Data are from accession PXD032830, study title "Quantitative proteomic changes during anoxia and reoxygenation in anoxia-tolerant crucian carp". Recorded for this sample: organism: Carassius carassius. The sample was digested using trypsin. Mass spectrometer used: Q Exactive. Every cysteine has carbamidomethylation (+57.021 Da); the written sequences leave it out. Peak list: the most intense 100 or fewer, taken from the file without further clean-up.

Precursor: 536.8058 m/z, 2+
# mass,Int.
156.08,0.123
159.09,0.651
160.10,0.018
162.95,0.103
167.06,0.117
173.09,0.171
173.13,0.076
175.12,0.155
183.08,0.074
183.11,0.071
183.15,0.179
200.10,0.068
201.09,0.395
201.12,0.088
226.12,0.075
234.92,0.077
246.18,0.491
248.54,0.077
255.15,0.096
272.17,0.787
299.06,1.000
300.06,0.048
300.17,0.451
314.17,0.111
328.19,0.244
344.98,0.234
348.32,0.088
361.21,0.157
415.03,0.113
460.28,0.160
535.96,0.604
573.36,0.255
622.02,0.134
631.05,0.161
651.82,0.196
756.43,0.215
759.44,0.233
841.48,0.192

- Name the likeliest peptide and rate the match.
  EAIWIVDVK - near certain, 99%

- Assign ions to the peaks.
    246.18 y2
  361.21 y3
  460.28 y4
  573.36 y5
  759.44 y6
  201.09 b2
  314.17 b3
  183.08 b2-H2O
  173.09 a2
  328.19 int. IVD
  159.09 Imm-W
  160.10 Imm-W iso1

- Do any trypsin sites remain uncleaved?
  No.

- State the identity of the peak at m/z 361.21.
  Identity of m/z 361.21: y3 - the last 3 residues (DVK), charge 1+.

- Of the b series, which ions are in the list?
  b2 and b3.

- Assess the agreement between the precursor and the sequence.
  The deviation from the calculated m/z of 536.8055 is +0.6 ppm.